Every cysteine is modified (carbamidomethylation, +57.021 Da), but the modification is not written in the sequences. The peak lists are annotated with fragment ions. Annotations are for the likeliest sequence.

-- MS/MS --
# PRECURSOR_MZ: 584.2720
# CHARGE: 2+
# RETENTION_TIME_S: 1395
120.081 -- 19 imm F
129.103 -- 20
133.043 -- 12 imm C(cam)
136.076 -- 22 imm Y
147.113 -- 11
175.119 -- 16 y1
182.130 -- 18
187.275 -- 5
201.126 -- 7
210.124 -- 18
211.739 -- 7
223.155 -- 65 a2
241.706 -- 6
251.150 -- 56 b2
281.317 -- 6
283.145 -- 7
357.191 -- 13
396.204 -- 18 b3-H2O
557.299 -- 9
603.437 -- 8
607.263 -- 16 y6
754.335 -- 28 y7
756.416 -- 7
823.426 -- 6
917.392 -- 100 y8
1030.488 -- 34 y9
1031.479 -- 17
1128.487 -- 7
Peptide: HLYFGGCGTR (firm)
Elemental formula: C51H74N16O14S | Calculated monoisotopic mass: 1166.5291 Da | Mass error: +0.3 ppm | Backbone bonds with an ion: 5 of 9 | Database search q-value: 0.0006 | Observed mass: 1166.529 Da | Order not fixed by the main ion series: G5-T9

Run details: Digestion enzyme: trypsin. Analysis was carried out on Q Exactive HF.